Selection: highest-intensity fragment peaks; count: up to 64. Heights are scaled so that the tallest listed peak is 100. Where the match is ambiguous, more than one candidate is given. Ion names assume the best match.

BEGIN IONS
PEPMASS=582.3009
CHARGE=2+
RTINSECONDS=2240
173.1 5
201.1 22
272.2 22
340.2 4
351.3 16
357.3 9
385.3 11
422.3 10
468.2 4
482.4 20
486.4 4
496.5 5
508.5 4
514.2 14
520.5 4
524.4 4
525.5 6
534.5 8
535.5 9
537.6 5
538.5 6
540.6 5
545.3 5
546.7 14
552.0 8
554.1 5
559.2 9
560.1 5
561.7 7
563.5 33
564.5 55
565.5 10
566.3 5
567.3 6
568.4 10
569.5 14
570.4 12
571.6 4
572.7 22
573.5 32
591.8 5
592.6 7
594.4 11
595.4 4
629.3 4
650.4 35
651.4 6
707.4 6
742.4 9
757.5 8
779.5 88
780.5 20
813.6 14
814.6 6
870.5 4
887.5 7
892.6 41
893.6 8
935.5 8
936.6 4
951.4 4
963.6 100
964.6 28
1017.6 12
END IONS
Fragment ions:
351.3: y3+
422.3: y4+
535.5: y5+
650.4: y6+
779.5: y7+
892.6: y8+
963.6: y9+
482.4: y9++
201.1: b2+
272.2: b3+
385.3: b4+
514.2: b5+
629.3: b6+
742.4: b7+
813.6: b8+
870.5: b9+
1017.6: b10+
496.5: b5-H2O+
357.3: a4+
486.4: a5+
573.5: p-H2O++
651.4: y6+ isotope
780.5: y7+ isotope
814.6: b8+ isotope
893.6: y8+ isotope
964.6: y9+ isotope
Peptide matches:
1. AQ(deam)ALEDLAGFK | 0.50
2. AQ(deam)AIEDLAGFK | 0.50
I/L variants: identical fragment masses.
Measured neutral mass: 1162.587 Da

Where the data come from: Taxon: Homo sapiens. Sample details: strain: HEK293T; material: cells; treatment: bait: MALAT1-targeting guide RNA; method: CARPID proximity labelling, LC-MS/MS. For digestion, trypsin was used. The fragment scans are low resolution (about ±0.5 m/z).